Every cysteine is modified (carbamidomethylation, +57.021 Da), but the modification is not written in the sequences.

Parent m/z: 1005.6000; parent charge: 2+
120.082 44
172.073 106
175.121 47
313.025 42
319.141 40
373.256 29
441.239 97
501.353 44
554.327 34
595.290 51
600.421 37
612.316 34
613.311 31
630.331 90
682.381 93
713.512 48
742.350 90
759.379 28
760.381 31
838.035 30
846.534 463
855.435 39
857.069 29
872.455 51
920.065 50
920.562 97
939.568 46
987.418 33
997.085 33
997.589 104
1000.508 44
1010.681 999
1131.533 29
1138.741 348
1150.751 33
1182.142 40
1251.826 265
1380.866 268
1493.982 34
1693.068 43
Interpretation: GNFPTLELQPSLIVKVVR
Estimated confidence: 99%
Modified residues: none; Elemental formula: C93H156N24O25; Precursor mass error: +9.0 ppm; Explained intensity: 87%; Bonds covered: 11 of 17; Source protein: Terminal nucleotidyltransferase 5A (TENT5A, Q96IP4); Protein positions: 88-105; Protein's organism: Homo sapiens; Neutral mass: 2009.185 Da; Residues whose order the peaks leave open: G1-N2, P4-L6, P10-L12
Identified fragments: immonium F at 120.082, b2 at 172.073, y1 at 175.121, b3 at 319.141, y3 at 373.256, internal PTLE at 441.239, y4 at 501.353, internal PTLEL at 554.327, y5 at 600.421, b6-H2O at 612.316, b6-NH3 at 613.311, b6 at 630.331, internal PTLELQ at 682.381, y6 at 713.512, b7-NH3 at 742.350, b7 at 759.379, y15^2+ at 846.534, b8-NH3 at 855.435, b8 at 872.455, y16^2+ at 920.065, y16^2+ isotope at 920.562, precursor-NH3^2+ at 997.085, b9 at 1000.508, y9 at 1010.681, y10 at 1138.741, y11 at 1251.826, y12 at 1380.866

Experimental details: Organism: Homo sapiens. The peptides result from digestion with trypsin. Fragmentation was carried out by HCD.